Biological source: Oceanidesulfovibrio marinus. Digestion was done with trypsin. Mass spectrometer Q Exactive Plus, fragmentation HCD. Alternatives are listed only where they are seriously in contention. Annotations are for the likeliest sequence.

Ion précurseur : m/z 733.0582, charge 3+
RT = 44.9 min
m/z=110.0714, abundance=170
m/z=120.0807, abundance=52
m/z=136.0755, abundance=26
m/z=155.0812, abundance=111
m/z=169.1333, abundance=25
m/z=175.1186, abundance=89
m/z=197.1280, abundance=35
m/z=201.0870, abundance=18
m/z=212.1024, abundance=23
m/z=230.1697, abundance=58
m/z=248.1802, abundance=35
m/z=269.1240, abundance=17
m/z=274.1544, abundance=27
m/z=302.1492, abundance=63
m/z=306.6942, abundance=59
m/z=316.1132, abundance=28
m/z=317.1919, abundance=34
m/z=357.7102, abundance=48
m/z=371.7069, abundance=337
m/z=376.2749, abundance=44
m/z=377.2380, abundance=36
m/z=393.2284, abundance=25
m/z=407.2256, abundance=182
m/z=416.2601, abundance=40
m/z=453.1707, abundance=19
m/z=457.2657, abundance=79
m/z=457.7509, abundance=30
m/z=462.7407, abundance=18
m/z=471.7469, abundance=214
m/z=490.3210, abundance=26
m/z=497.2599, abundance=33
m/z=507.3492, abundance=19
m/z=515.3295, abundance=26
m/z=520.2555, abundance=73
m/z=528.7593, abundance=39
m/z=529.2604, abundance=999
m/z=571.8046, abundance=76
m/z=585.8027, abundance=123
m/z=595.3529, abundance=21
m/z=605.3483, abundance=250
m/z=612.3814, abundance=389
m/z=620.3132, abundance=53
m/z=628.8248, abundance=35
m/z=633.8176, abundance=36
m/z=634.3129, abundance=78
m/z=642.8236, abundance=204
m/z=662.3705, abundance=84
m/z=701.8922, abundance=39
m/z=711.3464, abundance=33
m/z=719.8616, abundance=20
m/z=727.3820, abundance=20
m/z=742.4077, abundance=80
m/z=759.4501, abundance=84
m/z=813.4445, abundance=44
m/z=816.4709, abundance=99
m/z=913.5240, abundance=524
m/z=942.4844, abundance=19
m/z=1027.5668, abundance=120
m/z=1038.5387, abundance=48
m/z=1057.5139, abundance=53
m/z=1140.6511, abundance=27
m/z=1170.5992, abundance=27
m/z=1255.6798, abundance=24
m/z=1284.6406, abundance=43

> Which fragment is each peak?
175.1186 (y1), 317.1919 (y3), 416.2601 (y4), 515.3295 (y5), 612.3814 (y6), 306.6942 (y6^2), 759.4501 (y7), 816.4709 (y8), 913.5240 (y9), 457.2657 (y9^2), 1027.5668 (y10), 1140.6511 (y11), 1255.6798 (y12), 377.2380 (b1), 490.3210 (b2), 605.3483 (b3), 742.4077 (b4), 371.7069 (b4^2), 813.4445 (b5), 407.2256 (b5^2), 942.4844 (b6), 471.7469 (b6^2), 1057.5139 (b7), 529.2604 (b7^2), 1170.5992 (b8), 585.8027 (b8^2), 1284.6406 (b9), 642.8236 (b9^2), 719.8616 (b11^2), 595.3529 (y6-17), 462.7407 (b6-18^2), 520.2555 (b7-18^2), 633.8176 (b9-18^2), 634.3129 (b9-17^2), 711.3464 (b11-17^2), 727.3820 (precursor-17^3), 155.0812 (internal PG), 169.1333 (internal PV-28), 197.1280 (internal PV), 201.0870 (internal AE), 212.1024 (internal NP), 269.1240 (internal NPG), 302.1492 (internal PGF), 316.1132 (internal AED), 453.1707 (internal DHAE), 110.0714 (H immonium), 120.0807 (F immonium), 230.1697 (intact tag)

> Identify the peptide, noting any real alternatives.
{"[TMT6plex]-FIDHAEDLNPGFPVVAAR": "high, 99%"}

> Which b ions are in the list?
b1, b2, b3, b4, b5, b6, b7, b8, b9 and b11.

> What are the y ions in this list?
y1, y3, y4, y5, y6, y7, y8, y9, y10, y11 and y12.

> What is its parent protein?
Type II secretion system protein GspE N-terminal domain-containing protein (E8L03_06720, A0ABX6NER7), residues 120 to 137 (shared; other genes: 1).